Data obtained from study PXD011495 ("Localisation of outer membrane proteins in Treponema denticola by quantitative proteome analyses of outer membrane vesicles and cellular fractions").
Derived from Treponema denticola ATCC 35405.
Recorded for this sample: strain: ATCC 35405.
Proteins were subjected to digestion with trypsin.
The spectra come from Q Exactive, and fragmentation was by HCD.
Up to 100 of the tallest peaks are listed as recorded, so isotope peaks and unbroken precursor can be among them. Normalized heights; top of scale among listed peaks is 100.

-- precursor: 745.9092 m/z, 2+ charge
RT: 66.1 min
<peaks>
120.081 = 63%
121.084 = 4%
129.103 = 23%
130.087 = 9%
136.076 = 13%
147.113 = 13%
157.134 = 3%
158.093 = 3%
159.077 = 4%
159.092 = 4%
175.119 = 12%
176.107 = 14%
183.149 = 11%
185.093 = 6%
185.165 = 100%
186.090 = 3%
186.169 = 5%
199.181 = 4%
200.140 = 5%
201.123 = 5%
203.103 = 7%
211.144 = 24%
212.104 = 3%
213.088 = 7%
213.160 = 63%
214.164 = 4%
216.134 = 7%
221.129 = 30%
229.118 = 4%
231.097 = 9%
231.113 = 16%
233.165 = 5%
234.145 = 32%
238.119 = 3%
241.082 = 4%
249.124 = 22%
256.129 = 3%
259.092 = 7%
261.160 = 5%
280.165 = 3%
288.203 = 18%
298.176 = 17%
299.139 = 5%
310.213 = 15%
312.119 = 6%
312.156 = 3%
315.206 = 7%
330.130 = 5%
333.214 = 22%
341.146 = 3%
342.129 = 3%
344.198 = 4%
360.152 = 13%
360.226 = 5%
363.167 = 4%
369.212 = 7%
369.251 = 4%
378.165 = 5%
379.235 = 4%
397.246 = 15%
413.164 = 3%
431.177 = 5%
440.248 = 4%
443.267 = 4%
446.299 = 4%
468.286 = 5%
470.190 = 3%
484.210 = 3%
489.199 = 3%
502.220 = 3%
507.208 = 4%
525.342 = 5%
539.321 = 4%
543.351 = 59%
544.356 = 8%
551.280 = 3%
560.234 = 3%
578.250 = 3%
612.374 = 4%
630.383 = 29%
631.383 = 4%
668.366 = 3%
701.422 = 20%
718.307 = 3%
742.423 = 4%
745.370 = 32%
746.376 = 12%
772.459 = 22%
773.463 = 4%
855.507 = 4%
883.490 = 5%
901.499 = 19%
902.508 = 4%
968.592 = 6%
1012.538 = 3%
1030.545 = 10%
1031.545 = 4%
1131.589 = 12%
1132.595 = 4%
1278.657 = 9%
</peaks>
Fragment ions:
immonium F	120.081
immonium F isotope	121.084
y1-H2O	129.103
y1-NH3	130.087
y1	147.113
AS internal	159.077
PL-CO internal	183.149
SP internal	185.093
a2	185.165
a2 isotope	186.169
TE-CO internal	203.103
PL internal	211.144
TE-H2O internal	213.088
b2	213.160
b2 isotope	214.164
y2-H2O	216.134
FT-CO internal	221.129
TE internal	231.097
FT-H2O internal	231.113
IF-CO internal	233.165
y2	234.145
ASP-H2O internal	238.119
EE-H2O internal	241.082
FT internal	249.124
ASP internal	256.129
EE internal	259.092
IF internal	261.160
SPL-H2O internal	280.165
SPL internal	298.176
PLV internal	310.213
EEA-H2O internal	312.119
y3-H2O	315.206
EEA internal	330.130
y3	333.214
b3	360.226
ASPL internal	369.212
FTE internal	378.165
SPLV internal	397.246
TEEA internal	431.177
b4-H2O	443.267
y4	446.299
FTEE internal	507.208
y5-H2O	525.342
y5	543.351
y5 isotope	544.356
y6-H2O	612.374
y6	630.383
y6 isotope	631.383
y7	701.422
y8	772.459
y8 isotope	773.463
y9-H2O	883.490
y9	901.499
y9 isotope	902.508
y10-H2O	1012.538
y10	1030.545
y10 isotope	1031.545
y11	1131.589
y11 isotope	1132.595
y12	1278.657
Plausible peptides:
* VIFTEEAASPLVSK (prob. 99%)
Matched intensity: 78%
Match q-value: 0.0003
Measured neutral mass: 1489.804 Da
Stretches of unproven order: V1-I2